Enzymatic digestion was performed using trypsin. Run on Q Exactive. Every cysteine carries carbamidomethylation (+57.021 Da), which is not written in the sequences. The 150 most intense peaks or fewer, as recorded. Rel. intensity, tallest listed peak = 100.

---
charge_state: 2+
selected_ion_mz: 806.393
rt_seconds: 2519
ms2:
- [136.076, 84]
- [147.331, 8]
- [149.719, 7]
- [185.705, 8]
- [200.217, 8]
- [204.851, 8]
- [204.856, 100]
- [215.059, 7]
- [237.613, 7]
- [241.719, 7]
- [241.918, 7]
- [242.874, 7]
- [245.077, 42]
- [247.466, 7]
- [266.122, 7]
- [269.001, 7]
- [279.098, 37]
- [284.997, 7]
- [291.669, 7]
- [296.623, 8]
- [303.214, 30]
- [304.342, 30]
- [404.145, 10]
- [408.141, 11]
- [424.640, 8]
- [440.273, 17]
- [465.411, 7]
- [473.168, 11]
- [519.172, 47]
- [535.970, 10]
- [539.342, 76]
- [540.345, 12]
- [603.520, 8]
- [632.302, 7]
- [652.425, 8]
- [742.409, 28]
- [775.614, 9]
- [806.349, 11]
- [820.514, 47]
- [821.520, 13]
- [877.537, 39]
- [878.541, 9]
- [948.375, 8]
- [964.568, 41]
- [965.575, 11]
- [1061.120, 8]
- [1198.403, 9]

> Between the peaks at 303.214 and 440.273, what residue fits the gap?
Between the peaks lies a gap of 137.059, matching histidine (H), for which the residue mass is 137.059.

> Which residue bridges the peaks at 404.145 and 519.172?
The spacing of 115.027 matches aspartate (D), whose residue mass is 115.027.

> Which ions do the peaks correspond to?
303.214 (y2 +RK) | 440.273 (y3 +H) | 539.342 (y4 +V) | 652.425 (y5 +I) | 820.514 (y7 +PA) | 877.537 (y8 +G) | 964.568 (y9 +S) | 404.145 (b3 +[-17.0265]-QEY) | 519.172 (b4 +D) | 245.077 (internal DE) | 279.098 (internal YD) | 408.141 (internal EYD) | 136.076 (imm. Y) | 540.345 (y4 isotope) | 821.520 (y7 isotope) | 878.541 (y8 isotope) | 965.575 (y9 isotope)

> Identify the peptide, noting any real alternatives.
[-17.0265]-QEYDESGPAIVHRK, probability 0.99

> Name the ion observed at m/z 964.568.
The identity of the m/z 964.568 peak is y9: the last 9 residues (SGPAIVHRK), charge 1+.

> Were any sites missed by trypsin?
Cleavage did not occur after R13; the total is 1.